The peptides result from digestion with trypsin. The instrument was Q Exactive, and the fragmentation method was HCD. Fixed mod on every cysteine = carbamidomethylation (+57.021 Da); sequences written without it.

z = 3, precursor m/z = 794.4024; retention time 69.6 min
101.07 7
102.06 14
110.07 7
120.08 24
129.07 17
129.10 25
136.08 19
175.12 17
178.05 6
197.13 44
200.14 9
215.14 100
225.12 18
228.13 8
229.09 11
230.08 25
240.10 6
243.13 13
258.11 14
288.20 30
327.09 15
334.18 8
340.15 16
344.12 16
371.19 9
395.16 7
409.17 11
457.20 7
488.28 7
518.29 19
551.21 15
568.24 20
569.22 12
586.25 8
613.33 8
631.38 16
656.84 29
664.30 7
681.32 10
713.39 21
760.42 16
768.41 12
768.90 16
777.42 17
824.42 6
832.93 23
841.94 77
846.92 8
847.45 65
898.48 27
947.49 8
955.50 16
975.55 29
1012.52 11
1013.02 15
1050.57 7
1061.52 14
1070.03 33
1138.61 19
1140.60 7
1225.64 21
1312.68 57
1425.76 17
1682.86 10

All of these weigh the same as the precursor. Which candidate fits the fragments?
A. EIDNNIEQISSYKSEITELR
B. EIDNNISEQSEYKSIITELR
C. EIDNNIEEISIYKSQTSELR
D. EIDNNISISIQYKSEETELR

Pick A, EIDNNIEQISSYKSEITELR. For the b and y ions, the match counts are 24 for A, 12 for B, 11 for C and 11 for D.

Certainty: 0.99
Peaks accounted for: a2 (215.14), y14²⁺ (841.94), y7 (847.45), y11 (1312.68), y18²⁺ (1070.03), y2 (288.20), y11²⁺ (656.84), y8 (975.55), y15²⁺ (898.48), DN internal (230.08), y14-H2O²⁺ (832.93), y10 (1225.64), y12²⁺ (713.39), b5-H2O (568.24), y9 (1138.61), y4 (518.29), immonium Y (136.08), b2-H2O (225.12), y12 (1425.76), y13²⁺ (777.42), y1 (175.12), DNN internal (344.12), y5 (631.38), b3-H2O (340.15), y13-NH3²⁺ (768.90), y6 (760.42), y16²⁺ (955.50), y17²⁺+i (1013.02), EQ internal (258.11), a1 (102.06), y18-NH3²⁺ (1061.52), b2 (243.13), b5-NH3 (569.22), y13-H2O²⁺ (768.41), y17²⁺ (1012.52), NN internal (229.09), y14 (1682.86), b6-H2O (681.32), IEQ internal (371.19), NI-CO internal (200.14), NI internal (228.13), y10²⁺ (613.33), b5 (586.25), immonium Q (101.07), IDNN internal (457.20), y8²⁺ (488.28), EQ-H2O internal (240.10)